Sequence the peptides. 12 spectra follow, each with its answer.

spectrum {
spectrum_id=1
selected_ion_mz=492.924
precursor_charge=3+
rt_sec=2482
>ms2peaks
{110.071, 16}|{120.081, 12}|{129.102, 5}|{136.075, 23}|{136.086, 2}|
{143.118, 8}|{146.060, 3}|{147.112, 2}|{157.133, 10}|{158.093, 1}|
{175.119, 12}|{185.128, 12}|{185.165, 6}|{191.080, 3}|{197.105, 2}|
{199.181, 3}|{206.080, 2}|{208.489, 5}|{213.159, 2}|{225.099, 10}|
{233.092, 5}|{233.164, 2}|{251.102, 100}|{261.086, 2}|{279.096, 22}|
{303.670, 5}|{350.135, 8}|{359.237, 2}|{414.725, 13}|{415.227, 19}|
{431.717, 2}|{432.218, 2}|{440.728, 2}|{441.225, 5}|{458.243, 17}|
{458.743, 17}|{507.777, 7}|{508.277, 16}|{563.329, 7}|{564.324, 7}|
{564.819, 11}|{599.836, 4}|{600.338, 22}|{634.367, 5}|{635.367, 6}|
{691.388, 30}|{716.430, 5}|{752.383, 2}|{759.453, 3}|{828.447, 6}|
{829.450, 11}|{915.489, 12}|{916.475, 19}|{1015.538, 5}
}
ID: DYALVSHGAGFALR (99%)
Share of listed intensity explained: 66%; Residues the ladder does not order: D1-Y2, G10-F11, A12-L13
Annotated peaks:
- y1+, 175.119
- y3+, 359.237
- y5+, 563.329
- y6+, 634.367
- y7+, 691.388
- y8+, 828.447
- y8++, 414.725
- y9++, 458.243
- y10++, 507.777
- y11++, 564.324
- y12++, 599.836
- b2+, 279.096
- b3+, 350.135
- y1-NH3+, 158.093
- b2-H2O+, 261.086
- a2+, 251.102
- internal AL-CO, 157.133
- internal AL, 185.128
- internal LV-CO, 185.165
- internal SH-CO, 197.105
- internal LV, 213.159
- internal SH, 225.099
- immonium H, 110.071
- immonium F, 120.081
- immonium Y, 136.075
- y9++ 13C, 458.743

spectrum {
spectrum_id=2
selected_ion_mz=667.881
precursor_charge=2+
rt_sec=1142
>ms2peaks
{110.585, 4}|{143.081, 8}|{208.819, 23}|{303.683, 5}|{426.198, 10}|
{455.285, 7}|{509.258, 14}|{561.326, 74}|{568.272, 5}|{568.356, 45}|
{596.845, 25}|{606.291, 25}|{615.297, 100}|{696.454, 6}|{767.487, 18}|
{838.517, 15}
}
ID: AAAPDAAAKPARPK (99%)
Share of listed intensity explained: 56%; Residues the ladder does not order: P4-D5, P10-K14
Annotated peaks:
- y5+, 568.356
- y6+, 696.454
- y7+, 767.487
- y8+, 838.517
- y9++, 455.285
- y11++, 561.326
- y12++, 596.845
- b2+, 143.081
- b5+, 426.198
- b7+, 568.272

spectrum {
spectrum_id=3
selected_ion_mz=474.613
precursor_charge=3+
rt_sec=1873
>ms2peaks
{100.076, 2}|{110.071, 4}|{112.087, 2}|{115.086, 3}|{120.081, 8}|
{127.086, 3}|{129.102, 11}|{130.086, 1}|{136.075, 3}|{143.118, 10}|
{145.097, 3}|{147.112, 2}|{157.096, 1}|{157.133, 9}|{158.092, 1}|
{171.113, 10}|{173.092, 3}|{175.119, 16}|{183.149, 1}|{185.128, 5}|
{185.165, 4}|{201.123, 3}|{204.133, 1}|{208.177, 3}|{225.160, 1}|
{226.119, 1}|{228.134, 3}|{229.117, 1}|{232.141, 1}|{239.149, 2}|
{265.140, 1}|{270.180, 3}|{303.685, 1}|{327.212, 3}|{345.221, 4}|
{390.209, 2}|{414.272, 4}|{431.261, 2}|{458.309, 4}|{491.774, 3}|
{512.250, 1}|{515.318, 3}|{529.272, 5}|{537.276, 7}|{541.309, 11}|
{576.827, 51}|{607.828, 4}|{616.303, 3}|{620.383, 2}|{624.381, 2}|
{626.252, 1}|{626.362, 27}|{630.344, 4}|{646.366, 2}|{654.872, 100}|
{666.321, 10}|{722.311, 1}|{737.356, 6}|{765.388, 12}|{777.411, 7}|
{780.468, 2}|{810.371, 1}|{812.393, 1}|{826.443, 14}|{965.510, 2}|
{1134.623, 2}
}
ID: LGVAVRPLSPQER (99%)
Share of listed intensity explained: 65%; Residues the ladder does not order: P7-L8, P10-E12
Annotated peaks:
- y1+, 175.119
- y4+, 529.272
- y4++, 265.140
- y5+, 616.303
- y7+, 826.443
- y8++, 491.774
- y9++, 541.309
- y10++, 576.827
- y11++, 626.362
- y12++, 654.872
- b2+, 171.113
- b3+, 270.180
- y1-NH3+, 158.092
- y4-NH3+, 512.250
- y8-NH3+, 965.510
- a2+, 143.118
- internal GV-CO, 129.102
- internal GV, 157.096
- internal LS, 201.123
- internal PQ, 226.119
- internal GVA, 228.134
- internal AVR, 327.212
- immonium R-NH3, 112.087

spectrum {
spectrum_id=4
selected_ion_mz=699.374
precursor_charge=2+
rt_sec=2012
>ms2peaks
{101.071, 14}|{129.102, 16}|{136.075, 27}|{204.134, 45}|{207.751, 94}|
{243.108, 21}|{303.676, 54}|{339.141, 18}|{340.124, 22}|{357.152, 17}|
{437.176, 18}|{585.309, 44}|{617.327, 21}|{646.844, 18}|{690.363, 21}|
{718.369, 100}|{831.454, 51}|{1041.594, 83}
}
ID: QNNPLLTGEAGVGK (85%); QNNPILTGEAGVGK (5%)
The I/L forms fit the peaks equally well.
Share of listed intensity explained: 65%; Residues the ladder does not order: Q1-N2, P4-L5, G8-V12, G13-K14
Annotated peaks (first sequence):
- y2+, 204.134
- y7+, 617.327
- y8+, 718.369
- y9+, 831.454
- y11+, 1041.594
- b2+, 243.108
- b3+, 357.152
- y1-H2O+, 129.102
- b3-H2O+, 339.141
- b3-NH3+, 340.124
- b4-NH3+, 437.176
- a1+, 101.071
- precursor-H2O++, 690.363

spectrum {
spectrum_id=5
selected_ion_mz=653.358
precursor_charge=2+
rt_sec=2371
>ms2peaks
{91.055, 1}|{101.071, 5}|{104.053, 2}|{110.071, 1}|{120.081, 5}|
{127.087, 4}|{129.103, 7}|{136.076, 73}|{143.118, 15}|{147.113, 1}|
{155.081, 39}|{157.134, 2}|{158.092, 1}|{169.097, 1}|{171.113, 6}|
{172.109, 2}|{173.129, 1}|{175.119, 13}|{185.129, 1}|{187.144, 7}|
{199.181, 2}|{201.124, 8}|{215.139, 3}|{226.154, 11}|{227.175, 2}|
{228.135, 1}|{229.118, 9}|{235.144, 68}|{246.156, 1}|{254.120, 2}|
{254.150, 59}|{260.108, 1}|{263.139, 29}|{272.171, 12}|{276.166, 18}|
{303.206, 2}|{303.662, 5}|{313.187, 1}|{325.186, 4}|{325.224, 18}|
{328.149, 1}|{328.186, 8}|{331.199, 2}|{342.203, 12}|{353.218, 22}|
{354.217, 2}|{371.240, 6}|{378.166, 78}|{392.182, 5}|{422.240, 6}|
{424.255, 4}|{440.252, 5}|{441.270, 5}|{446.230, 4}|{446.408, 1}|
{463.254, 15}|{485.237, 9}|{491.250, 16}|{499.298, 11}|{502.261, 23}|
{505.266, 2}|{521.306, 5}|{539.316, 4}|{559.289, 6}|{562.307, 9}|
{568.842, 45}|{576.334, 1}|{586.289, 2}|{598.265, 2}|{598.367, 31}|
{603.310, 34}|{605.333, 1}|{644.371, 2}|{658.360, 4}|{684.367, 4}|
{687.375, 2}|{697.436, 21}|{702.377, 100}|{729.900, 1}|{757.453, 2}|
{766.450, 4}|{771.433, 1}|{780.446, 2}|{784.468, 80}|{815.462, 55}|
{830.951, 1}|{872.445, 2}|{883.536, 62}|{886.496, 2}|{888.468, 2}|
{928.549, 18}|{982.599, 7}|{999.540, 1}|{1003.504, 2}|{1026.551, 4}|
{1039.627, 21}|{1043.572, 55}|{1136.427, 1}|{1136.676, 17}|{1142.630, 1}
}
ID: YVDLIVTPETR (99%)
Share of listed intensity explained: 51%; Residues the ladder does not order: P8-E9
Annotated peaks:
- y1+, 175.119
- y2+, 276.166
- y4+, 502.261
- y5+, 603.310
- y6+, 702.377
- y7+, 815.462
- y8+, 928.549
- y9+, 1043.572
- y10+, 1142.630
- b2+, 263.139
- b3+, 378.166
- b4+, 491.250
- y1-NH3+, 158.092
- y4-NH3+, 485.237
- y5-NH3+, 586.289
- y6-H2O+, 684.367
- y9-NH3+, 1026.551
- a2+, 235.144
- a4+, 463.254
- internal VT-CO, 173.129
- internal LI-CO, 199.181
- internal VT, 201.124
- internal LI, 227.175
- internal DL, 229.118
- internal TPE, 328.149
- internal VDL, 328.186
- internal DLI, 342.203
- internal VDLI, 441.270
- immonium Y, 136.076
Probably mixed in: AVPGVVSVVQVPR, charge 2, m/z 653.90; its peaks: b2+ 171.113, y2+ 272.171, b4+ 325.186, y3+ 371.240, b5+ 424.255, y4+ 499.298, y5+ 598.367, y6+ 697.436, y7+ 784.468, y8+ 883.536, y9+ 982.599, y10+ 1039.627, y11+ 1136.676

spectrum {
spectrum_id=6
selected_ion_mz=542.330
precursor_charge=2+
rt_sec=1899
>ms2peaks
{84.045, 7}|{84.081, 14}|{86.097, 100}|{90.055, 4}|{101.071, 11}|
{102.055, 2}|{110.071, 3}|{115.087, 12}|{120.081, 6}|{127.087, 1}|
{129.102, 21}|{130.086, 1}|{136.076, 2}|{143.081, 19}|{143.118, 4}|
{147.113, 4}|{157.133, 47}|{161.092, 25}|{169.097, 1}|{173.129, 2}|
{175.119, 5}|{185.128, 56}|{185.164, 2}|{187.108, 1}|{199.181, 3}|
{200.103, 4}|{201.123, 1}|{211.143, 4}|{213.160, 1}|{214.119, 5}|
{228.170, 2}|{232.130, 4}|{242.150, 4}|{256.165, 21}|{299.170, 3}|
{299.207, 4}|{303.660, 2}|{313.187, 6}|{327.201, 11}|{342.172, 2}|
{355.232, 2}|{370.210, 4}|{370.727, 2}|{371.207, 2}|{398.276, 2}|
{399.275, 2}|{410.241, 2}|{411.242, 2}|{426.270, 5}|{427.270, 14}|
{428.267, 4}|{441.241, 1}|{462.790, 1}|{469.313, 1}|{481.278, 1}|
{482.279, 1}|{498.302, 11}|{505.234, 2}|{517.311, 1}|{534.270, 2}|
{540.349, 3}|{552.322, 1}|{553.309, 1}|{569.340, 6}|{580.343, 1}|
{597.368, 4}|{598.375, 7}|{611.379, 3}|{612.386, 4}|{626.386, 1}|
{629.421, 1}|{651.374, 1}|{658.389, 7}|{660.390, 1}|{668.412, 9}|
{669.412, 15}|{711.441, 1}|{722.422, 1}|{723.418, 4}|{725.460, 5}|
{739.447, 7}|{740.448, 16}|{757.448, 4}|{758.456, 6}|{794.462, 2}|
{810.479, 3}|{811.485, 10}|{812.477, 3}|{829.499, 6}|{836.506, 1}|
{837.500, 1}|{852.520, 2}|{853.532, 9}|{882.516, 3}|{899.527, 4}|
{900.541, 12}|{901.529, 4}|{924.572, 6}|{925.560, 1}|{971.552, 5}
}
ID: LAAAVKGLQAAA (98%)
Share of listed intensity explained: 57%; Residues the ladder does not order: L1-A2, K6-G7, L8-Q9
Annotated peaks:
- y1+, 90.055
- y2+, 161.092
- y3+, 232.130
- y7+, 658.389
- y8+, 757.448
- y10+, 899.527
- b2+, 185.128
- b3+, 256.165
- b4+, 327.201
- b5+, 426.270
- b7+, 611.379
- b9+, 852.520
- y2-H2O+, 143.081
- y3-H2O+, 214.119
- y10-NH3+, 882.516
- a2+, 157.133
- a3+, 228.170
- a4+, 299.207
- a5+, 398.276
- internal QA, 200.103
- internal LQ, 242.150
- internal GLQ, 299.170
- internal LQA, 313.187
- internal GLQA, 370.210
- immonium Q-NH3, 84.045
- immonium K-NH3, 84.081
- immonium L/I, 86.097
- immonium Q, 101.071

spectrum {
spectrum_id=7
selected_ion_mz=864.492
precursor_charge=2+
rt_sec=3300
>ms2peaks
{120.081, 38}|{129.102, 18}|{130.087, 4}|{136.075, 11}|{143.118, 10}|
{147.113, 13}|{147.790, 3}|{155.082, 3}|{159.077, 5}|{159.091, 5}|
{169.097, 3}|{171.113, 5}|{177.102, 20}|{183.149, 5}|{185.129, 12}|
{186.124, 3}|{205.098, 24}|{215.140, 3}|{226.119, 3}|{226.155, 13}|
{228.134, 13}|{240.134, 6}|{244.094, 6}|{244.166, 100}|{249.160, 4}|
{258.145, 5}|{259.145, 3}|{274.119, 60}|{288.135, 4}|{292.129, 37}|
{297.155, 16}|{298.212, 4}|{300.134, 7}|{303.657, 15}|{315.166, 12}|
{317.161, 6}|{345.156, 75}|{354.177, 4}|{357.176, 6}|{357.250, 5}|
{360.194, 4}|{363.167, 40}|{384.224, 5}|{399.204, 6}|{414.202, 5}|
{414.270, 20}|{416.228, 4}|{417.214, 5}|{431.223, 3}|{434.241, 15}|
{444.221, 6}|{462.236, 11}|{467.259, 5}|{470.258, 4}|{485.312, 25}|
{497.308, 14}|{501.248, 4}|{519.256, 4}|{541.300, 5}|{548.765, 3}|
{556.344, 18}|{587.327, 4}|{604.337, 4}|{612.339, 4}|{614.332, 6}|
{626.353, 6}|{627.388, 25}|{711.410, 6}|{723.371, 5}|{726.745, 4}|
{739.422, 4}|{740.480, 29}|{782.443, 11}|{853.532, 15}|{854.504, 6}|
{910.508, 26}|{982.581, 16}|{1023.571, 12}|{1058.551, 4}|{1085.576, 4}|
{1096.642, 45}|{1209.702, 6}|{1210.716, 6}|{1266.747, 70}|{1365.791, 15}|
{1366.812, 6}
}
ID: GFSAVGLNEILAAAGIPK (99%)
Share of listed intensity explained: 76%; Residues the ladder does not order: G1-F2, E9-I10
Annotated peaks:
- y1+, 147.113
- y2+, 244.166
- y3+, 357.250
- y4+, 414.270
- y5+, 485.312
- y6+, 556.344
- y7+, 627.388
- y8+, 740.480
- y10+, 982.581
- y11+, 1096.642
- y12+, 1209.702
- y13+, 1266.747
- y14+, 1365.791
- b2+, 205.098
- b3+, 292.129
- b4+, 363.167
- b5+, 462.236
- b6+, 519.256
- y1-H2O+, 129.102
- y1-NH3+, 130.087
- y2-H2O+, 226.155
- b3-H2O+, 274.119
- b4-H2O+, 345.156
- b5-H2O+, 444.221
- b6-H2O+, 501.248
- b7-H2O+, 614.332
- a2+, 177.102
- a5+, 434.241
- internal AV-CO, 143.118
- internal SA, 159.077
- internal AV, 171.113
- internal LA, 185.129
- internal LN, 228.134
- internal SAV-H2O, 240.134
- internal NE, 244.094
- internal SAV, 258.145
- internal ILA, 298.212
- internal SAVG, 315.166
- internal LNE, 357.176
- internal VGLN, 384.224
- internal GLNE, 414.202
- immonium F, 120.081
- y12+ 13C, 1210.716

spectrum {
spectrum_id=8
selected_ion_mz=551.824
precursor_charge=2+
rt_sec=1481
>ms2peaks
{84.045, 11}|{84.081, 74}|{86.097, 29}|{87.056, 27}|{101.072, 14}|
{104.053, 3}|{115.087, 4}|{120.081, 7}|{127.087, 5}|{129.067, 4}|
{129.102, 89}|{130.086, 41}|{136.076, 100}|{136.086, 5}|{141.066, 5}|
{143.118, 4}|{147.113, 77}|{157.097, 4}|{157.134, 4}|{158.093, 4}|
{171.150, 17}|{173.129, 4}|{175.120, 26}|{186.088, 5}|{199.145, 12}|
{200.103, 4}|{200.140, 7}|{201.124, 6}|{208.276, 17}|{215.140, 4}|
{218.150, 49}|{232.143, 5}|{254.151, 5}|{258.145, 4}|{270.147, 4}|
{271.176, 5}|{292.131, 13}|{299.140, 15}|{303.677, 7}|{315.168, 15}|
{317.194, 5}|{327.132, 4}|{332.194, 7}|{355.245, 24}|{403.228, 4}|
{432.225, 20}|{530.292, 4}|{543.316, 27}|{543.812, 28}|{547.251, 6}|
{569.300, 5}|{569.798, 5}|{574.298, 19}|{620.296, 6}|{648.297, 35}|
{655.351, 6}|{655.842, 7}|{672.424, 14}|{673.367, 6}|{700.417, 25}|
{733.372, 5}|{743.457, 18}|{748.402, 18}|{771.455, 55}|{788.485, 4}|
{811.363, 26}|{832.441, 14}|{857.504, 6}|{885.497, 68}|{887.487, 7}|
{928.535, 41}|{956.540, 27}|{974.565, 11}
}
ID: VVRPTFANAK (99%)
Share of listed intensity explained: 59%; Residues the ladder does not order: P4-F6
Annotated peaks:
- y1+, 147.113
- y2+, 218.150
- y3+, 332.194
- y4+, 403.228
- y7+, 748.402
- b2+, 199.145
- b3+, 355.245
- b6+, 700.417
- b7+, 771.455
- b8+, 885.497
- b9+, 956.540
- y1-H2O+, 129.102
- y1-NH3+, 130.086
- y2-H2O+, 200.140
- y2-NH3+, 201.124
- y3-NH3+, 315.168
- y8-NH3+, 887.487
- a2+, 171.150
- a6+, 672.424
- a7+, 743.457
- a8+, 857.504
- a9+, 928.535
- precursor-NH3++, 543.316
- immonium K-NH3, 84.081
- immonium N, 87.056
- immonium F, 120.081

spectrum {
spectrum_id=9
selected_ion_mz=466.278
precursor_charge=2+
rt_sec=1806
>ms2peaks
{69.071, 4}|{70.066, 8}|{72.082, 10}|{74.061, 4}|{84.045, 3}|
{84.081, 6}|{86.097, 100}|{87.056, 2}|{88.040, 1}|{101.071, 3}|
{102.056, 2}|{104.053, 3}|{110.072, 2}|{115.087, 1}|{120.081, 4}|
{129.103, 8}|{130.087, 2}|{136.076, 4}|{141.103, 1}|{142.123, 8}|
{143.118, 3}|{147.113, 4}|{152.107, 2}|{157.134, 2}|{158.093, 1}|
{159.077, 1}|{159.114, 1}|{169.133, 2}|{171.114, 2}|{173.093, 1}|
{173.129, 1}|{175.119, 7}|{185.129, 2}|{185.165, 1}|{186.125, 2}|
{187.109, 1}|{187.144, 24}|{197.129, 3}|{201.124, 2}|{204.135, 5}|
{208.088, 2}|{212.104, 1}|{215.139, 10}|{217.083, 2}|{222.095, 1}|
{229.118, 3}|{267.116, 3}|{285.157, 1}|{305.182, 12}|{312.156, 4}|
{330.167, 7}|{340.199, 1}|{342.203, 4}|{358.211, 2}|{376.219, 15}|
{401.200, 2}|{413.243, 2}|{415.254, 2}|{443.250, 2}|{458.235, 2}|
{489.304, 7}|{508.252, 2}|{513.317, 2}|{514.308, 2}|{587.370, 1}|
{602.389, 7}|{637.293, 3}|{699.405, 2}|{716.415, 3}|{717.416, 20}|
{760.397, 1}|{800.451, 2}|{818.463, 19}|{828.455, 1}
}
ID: ITDLIATGK (99%)
Share of listed intensity explained: 73%; Residues the ladder does not order: none
Annotated peaks:
- y1+, 147.113
- y2+, 204.135
- y3+, 305.182
- y4+, 376.219
- y5+, 489.304
- y6+, 602.389
- y7+, 717.416
- y8+, 818.463
- b2+, 215.139
- b3+, 330.167
- b4+, 443.250
- y1-H2O+, 129.103
- y1-NH3+, 130.087
- y2-H2O+, 186.125
- y2-NH3+, 187.109
- y4-H2O+, 358.211
- y7-H2O+, 699.405
- y8-H2O+, 800.451
- b2-H2O+, 197.129
- b3-H2O+, 312.156
- a2+, 187.144
- a4+, 415.254
- internal IA-CO, 157.134
- internal TG, 159.077
- internal AT, 173.093
- internal IA, 185.129
- internal DL-CO, 201.124
- internal TD, 217.083
- internal DL, 229.118
- internal DLI, 342.203
- internal DLIA, 413.243
- immonium T, 74.061
- immonium K-NH3, 84.081
- immonium L/I, 86.097
- immonium D, 88.040

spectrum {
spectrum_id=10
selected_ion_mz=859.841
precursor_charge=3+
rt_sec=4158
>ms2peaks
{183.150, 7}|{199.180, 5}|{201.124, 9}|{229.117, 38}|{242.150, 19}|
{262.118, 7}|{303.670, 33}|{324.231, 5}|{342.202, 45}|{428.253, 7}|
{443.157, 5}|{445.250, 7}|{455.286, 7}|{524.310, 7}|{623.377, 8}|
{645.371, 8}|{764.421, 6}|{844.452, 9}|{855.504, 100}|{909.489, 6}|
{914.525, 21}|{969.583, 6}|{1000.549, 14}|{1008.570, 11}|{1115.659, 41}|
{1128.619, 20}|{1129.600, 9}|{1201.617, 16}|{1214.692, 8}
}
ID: DLILPIIEAVASQVFIPLTVGGGVR (90%)
Share of listed intensity explained: 61%; Residues the ladder does not order: D1-L2, P5-V14, F15-I16, P17-L18, T19-V20, G21-R25
Annotated peaks:
- y5+, 445.250
- y7+, 645.371
- y9+, 855.504
- y9++, 428.253
- y11+, 1115.659
- b2+, 229.117
- b3+, 342.202
- b4+, 455.286
- a2+, 201.124
- internal AVA, 242.150
- internal PIIEA, 524.310
- internal PIIEAV, 623.377

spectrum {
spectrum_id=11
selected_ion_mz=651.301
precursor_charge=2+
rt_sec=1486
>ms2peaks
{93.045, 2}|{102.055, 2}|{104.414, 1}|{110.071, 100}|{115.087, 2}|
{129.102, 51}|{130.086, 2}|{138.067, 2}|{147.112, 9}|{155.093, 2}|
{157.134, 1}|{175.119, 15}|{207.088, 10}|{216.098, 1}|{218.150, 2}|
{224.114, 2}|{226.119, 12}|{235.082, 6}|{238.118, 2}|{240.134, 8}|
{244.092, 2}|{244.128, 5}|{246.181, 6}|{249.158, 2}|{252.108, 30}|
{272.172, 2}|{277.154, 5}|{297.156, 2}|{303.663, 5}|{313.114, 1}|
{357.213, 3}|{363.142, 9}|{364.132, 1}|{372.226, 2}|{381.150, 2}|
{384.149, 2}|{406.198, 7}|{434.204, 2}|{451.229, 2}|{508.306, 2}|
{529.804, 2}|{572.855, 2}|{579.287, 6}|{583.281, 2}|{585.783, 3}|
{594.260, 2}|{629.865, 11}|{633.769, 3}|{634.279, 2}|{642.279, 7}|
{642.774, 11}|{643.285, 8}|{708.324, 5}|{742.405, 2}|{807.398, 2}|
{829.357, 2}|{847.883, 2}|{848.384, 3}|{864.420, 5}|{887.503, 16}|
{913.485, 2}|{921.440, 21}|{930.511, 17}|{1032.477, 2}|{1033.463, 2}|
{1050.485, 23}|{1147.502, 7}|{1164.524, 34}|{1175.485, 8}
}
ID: HNEGGVEQFER (99%)
Share of listed intensity explained: 53%; Residues the ladder does not order: F9-E10
Annotated peaks:
- y1+, 175.119
- y3+, 451.229
- y4+, 579.287
- y5+, 708.324
- y6+, 807.398
- y7+, 864.420
- y8+, 921.440
- y9+, 1050.485
- y10+, 1164.524
- b2+, 252.108
- b3+, 381.150
- b6+, 594.260
- y3-NH3+, 434.204
- y9-H2O+, 1032.477
- y9-NH3+, 1033.463
- y10-NH3+, 1147.502
- b2-NH3+, 235.082
- b3-H2O+, 363.142
- a2+, 224.114
- internal NE-CO, 216.098
- internal NE, 244.092
- immonium E, 102.055
- immonium H, 110.071

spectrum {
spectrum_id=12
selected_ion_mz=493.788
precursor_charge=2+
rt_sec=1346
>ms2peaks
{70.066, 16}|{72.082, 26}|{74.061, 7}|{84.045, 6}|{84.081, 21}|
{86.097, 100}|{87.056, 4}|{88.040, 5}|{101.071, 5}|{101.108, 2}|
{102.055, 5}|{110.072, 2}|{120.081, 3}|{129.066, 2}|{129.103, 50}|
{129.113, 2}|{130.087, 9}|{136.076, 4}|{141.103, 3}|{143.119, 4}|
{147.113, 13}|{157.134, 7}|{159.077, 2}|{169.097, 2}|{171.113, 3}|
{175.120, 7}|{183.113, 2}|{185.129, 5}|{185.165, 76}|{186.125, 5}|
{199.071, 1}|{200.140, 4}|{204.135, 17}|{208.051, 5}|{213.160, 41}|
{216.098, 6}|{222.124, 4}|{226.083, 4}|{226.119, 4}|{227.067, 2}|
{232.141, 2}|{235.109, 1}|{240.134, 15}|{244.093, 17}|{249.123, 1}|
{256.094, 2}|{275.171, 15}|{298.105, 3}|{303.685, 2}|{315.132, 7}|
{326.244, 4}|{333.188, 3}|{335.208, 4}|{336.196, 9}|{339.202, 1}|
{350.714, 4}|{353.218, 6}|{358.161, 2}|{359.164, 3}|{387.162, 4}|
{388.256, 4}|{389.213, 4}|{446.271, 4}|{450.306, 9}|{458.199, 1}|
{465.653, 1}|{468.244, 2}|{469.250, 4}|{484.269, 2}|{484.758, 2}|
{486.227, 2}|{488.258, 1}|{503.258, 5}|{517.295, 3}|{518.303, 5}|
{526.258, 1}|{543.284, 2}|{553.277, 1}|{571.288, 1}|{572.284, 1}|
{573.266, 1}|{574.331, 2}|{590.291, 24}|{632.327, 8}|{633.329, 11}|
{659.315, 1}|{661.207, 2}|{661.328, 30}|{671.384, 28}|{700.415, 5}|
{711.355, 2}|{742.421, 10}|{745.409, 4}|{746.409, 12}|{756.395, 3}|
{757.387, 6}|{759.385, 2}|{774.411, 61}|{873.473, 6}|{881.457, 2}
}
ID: IVLASNNAGK (99%)
Share of listed intensity explained: 64%; Residues the ladder does not order: none
Annotated peaks:
- y1+, 147.113
- y2+, 204.135
- y3+, 275.171
- y4+, 389.213
- y5+, 503.258
- y6+, 590.291
- y7+, 661.328
- y8+, 774.411
- y9+, 873.473
- b2+, 213.160
- b3+, 326.244
- y1-H2O+, 129.103
- y1-NH3+, 130.087
- y2-H2O+, 186.125
- y5-NH3+, 486.227
- y6-H2O+, 572.284
- y6-NH3+, 573.266
- y8-H2O+, 756.395
- y8-NH3+, 757.387
- a2+, 185.165
- internal AG-CO, 101.071
- internal AG, 129.066
- internal LA-CO, 157.134
- internal AS, 159.077
- internal LA, 185.129
- internal ASNN, 387.162
- immonium V, 72.082
- immonium K-NH3, 84.081
- immonium L/I, 86.097
- immonium N, 87.056
- immonium K, 101.108

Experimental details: The sample material stems from Burkholderia sp. H5.7(2011). Cell pellets lysed in SDS buffer with freeze-thaw and bead beating; SDS-PAGE lanes cut into four sections, in-gel trypsin digestion; nanoLC C18 60 min gradient, Q Exactive HF data-dependent MS/MS; three technical replicates. The protease used was trypsin.